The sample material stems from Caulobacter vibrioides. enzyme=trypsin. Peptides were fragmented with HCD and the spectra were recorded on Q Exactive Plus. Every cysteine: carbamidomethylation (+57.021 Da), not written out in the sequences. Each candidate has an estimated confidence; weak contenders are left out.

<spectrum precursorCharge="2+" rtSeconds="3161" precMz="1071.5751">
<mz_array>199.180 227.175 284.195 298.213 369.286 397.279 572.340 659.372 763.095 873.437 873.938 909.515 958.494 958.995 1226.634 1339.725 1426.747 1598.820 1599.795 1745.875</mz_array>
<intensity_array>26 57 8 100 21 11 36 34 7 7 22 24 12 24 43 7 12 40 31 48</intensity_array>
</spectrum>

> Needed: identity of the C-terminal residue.
K (lysine).

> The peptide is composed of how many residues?
A total of 21 residues.

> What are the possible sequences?
ILAVFGDSITTDHISPAGSIK 99%

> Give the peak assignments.
- a2, 199.180
- b2, 227.175
- int LAV, 284.195
- b3, 298.213
- a4, 369.286
- b4, 397.279
- y6, 572.340
- y7, 659.372
- y17^2+, 873.437
- y9, 909.515
- y19^2+, 958.494
- y19^2+ isotope, 958.995
- y12, 1226.634
- y13, 1339.725
- y14, 1426.747
- y16, 1598.820
- y17, 1745.875